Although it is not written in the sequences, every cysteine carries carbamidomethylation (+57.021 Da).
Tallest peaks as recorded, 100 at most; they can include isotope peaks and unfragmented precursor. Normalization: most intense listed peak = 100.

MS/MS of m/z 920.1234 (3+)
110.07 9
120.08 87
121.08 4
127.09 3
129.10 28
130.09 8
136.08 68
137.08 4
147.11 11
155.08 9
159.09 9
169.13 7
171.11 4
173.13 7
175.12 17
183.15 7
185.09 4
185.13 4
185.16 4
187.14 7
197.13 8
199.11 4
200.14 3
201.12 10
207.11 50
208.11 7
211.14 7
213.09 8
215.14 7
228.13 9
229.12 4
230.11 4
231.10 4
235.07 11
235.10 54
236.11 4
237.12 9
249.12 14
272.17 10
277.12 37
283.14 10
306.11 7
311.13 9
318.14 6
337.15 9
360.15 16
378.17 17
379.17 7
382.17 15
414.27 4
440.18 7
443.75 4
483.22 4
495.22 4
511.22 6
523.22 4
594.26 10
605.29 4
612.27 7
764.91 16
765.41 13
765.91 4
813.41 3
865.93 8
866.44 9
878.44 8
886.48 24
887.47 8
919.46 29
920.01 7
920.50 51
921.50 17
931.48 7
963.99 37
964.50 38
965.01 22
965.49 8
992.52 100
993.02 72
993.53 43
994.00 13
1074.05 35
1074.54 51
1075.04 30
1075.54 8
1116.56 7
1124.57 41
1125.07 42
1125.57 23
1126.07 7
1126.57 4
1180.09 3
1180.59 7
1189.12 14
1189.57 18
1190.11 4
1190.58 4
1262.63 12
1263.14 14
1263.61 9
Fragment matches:
y_1 +R: 175.12
y_2 +P: 272.17
y_7: 886.48
y_7++: 443.75
y_13++: 764.91
y_15++ +SD: 865.93
y_17++ +PV: 963.99
y_18++ +G: 992.52
y_19++ +Y: 1074.05
y_20++ +T: 1124.57
y_22++ +FE: 1262.63
b_2 +AY: 235.10
b_3 +F: 382.17
b_4 +E: 511.22
b_5 +T: 612.27
y_14-H2O++: 813.41
y_21-H2O++: 1180.09
y_21-NH3++: 1180.59
b_5-H2O: 594.26
a_2: 207.11
internal GP-CO: 127.09
internal GP: 155.08
internal PV-CO: 169.13
internal AV: 171.11
internal PV: 197.13
internal ID-CO: 201.12
internal ET-H2O: 213.09
internal ID: 229.12
internal QT: 230.11
internal ET: 231.10
internal FE-CO: 249.12
internal FE: 277.12
internal YGP: 318.14
internal FET-H2O: 360.15
internal FET: 378.17
internal YFE: 440.18
Imm-F: 120.08
Imm-Y: 136.08
Imm-F 13C: 121.08
Imm-Y 13C: 137.08
a_2 13C: 208.11
b_2 13C: 236.11
y_13++ 13C: 765.41
y_13++ 13C2: 765.91
y_15++ 13C: 866.44
y_7 13C: 887.47
y_18++ 13C: 993.02
y_18++ 13C2: 993.53
y_19++ 13C: 1074.54
y_19++ 13C2: 1075.04
y_19++ 13C3: 1075.54
y_20++ 13C: 1125.07
y_20++ 13C2: 1125.57
y_20++ 13C3: 1126.07
y_22++ 13C: 1263.14
Matches:
#1 AYFETYGPVSDAVIMIDQTTQRPR	very likely, 90%
Precursor mass error: +1.9 ppm | Intensity explained: 71% | Cleavages seen: 11 of 23 | Neutral mass: 2757.348 Da | Residues the ladder does not order: A1-Y2, P8-V9, S10-D11, A12-D17, Q18-R22

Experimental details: The sample comes from Arabidopsis thaliana. Sample details: strain: Col-0; material: seedling nuclei; time: 15-day-old seedlings; medium: MS medium with 1% sucrose; extract: nuclear protein extract. Protein cleavage by trypsin. The data come from Q Exactive Plus.